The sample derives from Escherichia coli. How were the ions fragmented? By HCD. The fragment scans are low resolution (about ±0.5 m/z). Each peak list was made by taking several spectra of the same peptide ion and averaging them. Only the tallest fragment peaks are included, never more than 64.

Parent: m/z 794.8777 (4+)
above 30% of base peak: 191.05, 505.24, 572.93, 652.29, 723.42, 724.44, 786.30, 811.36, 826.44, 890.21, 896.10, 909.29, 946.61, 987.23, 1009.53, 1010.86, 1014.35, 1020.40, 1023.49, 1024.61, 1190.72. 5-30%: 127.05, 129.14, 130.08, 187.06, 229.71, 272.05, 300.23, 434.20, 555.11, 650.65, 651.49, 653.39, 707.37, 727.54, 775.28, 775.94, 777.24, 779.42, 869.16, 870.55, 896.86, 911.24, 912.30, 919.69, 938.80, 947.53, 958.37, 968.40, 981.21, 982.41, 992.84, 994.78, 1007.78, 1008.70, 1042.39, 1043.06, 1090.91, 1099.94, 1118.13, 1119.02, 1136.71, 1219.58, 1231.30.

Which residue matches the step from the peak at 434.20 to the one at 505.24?
They sit 71.04 apart, and that matches alanine (A) (residue mass 71.04).

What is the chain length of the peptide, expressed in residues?
A total of 28 residues.

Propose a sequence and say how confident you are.
1) M[+15.9949]ASGEPLNDDDRKPWLQALNDAAFAMQR - almost certain

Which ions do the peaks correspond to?
191.05 -> a2, 434.20 -> y3, 505.24 -> y4, 652.29 -> y5, 653.39 -> y5 isotope, 723.42 -> y6, 896.10 -> y23(3+), 909.29 -> y8, 938.80 -> y24(3+), 987.23 -> y26(3+), 1010.86 -> y27(3+), 1023.49 -> y9, 1024.61 -> y9 isotope